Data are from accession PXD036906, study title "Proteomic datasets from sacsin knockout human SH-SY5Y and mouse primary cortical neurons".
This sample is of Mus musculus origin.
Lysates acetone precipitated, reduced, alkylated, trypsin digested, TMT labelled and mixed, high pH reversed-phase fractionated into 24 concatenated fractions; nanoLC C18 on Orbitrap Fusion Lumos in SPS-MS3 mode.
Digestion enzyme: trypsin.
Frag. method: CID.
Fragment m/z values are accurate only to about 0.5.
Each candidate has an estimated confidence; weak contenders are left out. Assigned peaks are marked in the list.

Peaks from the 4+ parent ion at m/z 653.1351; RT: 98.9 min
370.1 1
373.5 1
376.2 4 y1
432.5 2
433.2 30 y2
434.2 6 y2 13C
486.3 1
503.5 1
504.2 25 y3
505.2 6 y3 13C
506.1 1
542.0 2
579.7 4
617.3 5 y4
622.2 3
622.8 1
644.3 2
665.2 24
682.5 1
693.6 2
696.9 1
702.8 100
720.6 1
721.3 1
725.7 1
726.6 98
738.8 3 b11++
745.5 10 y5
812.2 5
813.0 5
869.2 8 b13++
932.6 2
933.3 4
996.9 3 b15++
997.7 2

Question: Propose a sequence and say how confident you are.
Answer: [TMT6plex]-ALVQTQDHLQLFLQQLAGK[TMT6plex] - 0.99

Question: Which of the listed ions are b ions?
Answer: b11, b13 and b15.

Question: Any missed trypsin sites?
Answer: Zero missed sites.

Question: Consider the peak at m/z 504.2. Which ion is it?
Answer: m/z: 504.2 | Ion: y3 | Description: the last 3 residues (AGK), charge 1+